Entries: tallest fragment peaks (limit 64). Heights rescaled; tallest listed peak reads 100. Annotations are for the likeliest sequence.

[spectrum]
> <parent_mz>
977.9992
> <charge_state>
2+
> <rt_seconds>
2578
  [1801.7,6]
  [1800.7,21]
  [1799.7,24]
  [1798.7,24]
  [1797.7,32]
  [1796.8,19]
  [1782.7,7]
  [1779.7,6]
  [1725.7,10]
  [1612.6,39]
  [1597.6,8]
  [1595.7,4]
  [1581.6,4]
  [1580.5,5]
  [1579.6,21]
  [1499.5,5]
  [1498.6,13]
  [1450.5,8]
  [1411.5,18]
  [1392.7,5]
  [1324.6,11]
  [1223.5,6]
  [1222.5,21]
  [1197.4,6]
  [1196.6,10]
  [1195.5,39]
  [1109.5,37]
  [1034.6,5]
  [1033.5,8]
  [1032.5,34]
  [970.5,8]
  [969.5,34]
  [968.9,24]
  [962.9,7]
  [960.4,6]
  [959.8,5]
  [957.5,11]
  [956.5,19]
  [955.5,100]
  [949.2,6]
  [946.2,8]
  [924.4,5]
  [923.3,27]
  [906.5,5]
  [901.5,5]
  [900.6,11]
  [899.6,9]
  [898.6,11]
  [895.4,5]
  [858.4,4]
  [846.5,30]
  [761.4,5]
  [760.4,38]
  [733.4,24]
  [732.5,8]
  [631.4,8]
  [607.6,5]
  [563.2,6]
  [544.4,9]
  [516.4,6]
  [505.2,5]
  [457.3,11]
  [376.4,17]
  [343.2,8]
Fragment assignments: 376.4 is y1, 505.2 is y2, 733.4 is y3, 846.5 is y4, 1032.5 is y6, 1195.5 is y7, 1324.6 is y8, 1411.5 is y9, 1498.6 is y10, 1612.6 is y11, 343.2 is b1, 457.3 is b2, 544.4 is b3, 631.4 is b4, 760.4 is b5, 923.3 is b6, 1109.5 is b8, 1222.5 is b9, 1450.5 is b10, 1579.6 is b11, 1595.7 is y11-NH3, 906.5 is b6-NH3, 516.4 is a3, 732.5 is a5, 895.4 is a6, 968.9 is parent-H2O(2+), 761.4 is b5 13C, 924.4 is b6 13C, 1033.5 is y6 13C, 1196.6 is y7 13C, 1223.5 is b9 13C, 1499.5 is y10 13C, 1580.5 is b11 13C
Candidates, best first:
1. [+229.1629]-LNSSEYGELC[+125.0477]EK[+229.1629], 99%
Calculated mass: 1953.9759 Da
Error: +4.0 ppm
Protein match: E3 ubiquitin-protein ligase TM129 (Tmem129, Q8K304)
Protein's organism: Mus musculus
Precursor neutral mass: 1953.984 Da
Order not fixed by the main ion series: G7-E8

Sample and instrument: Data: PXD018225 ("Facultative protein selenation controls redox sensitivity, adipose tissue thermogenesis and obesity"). The sample originates from Mus musculus. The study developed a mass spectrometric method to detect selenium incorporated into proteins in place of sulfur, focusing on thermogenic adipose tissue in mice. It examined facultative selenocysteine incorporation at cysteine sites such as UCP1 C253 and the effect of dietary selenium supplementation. Enzyme used for proteolysis: trypsin. Fragmentation was carried out by CID, with LTQ Orbitrap Velos as the instrument. MS2 resolution: low (0.5 m/z tolerance).